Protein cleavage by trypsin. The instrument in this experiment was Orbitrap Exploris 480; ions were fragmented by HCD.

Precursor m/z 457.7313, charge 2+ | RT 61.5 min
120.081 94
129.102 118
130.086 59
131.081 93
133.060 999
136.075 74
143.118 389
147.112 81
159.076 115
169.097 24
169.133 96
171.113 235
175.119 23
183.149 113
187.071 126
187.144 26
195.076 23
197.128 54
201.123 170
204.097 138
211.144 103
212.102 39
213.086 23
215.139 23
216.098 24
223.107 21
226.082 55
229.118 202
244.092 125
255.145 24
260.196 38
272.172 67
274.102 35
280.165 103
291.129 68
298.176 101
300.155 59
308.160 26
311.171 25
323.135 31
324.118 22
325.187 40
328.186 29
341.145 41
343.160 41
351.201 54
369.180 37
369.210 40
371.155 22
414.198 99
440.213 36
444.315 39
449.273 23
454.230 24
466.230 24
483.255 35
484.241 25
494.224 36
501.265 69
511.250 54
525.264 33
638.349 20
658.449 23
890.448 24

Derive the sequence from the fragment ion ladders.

Precursor record: m/z 457.7313 | charge 2+ | neutral mass 913.448 Da.

In the y series, reading runs from the C-terminus and begins at water plus a proton (19.018):
y1 133.060: +114.042 = N
y2 204.097: +71.037 = A
y3 291.129: +87.032 = S
y5 501.265: +210.136 = a gap that could be L/I + P
Going from the last y ion to the whole peptide (MH+): 413.19 = an unresolved gap

b series, read from the N-terminus, starting from a proton (1.007):
b2 171.113: +170.106 = a gap that could be A + V, or G + L/I
b3 300.155: +129.042 = E
b4 414.198: +114.043 = N
b5 511.250: +97.052 = P

From b 511.250, y 291.129 and the neutral mass: 113.08 = L/I

These singly charged ions give only part of the sequence: (170.106 Da)ENPLSAN. I and L are not distinguished.

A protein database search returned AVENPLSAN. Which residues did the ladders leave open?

The gap of 170.106 is AV, calculated 170.106.
The peptide's calculated mass is 913.451 Da.

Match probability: 0.99
Peak labels:
131.081 → internal SA-CO
133.060 → y1+
143.118 → a2+
159.076 → internal SA
171.113 → b2+
183.149 → internal PL-CO
187.071 → y2-NH3+
201.123 → internal LS
204.097 → y2+
211.144 → internal PL
212.102 → internal NP
216.098 → internal EN-CO
226.082 → internal EN-H2O
229.118 → internal VE
244.092 → internal EN
274.102 → y3-NH3+
280.165 → internal PLS-H2O
291.129 → y3+
298.176 → internal PLS
300.155 → b3+
323.135 → internal ENP-H2O
325.187 → internal NPL
341.145 → internal ENP
343.160 → internal VEN
369.210 → internal PLSA
414.198 → b4+
440.213 → internal VENP
454.230 → internal ENPL
483.255 → y5-H2O+
484.241 → y5-NH3+
494.224 → b5-NH3+
501.265 → y5+
511.250 → b5+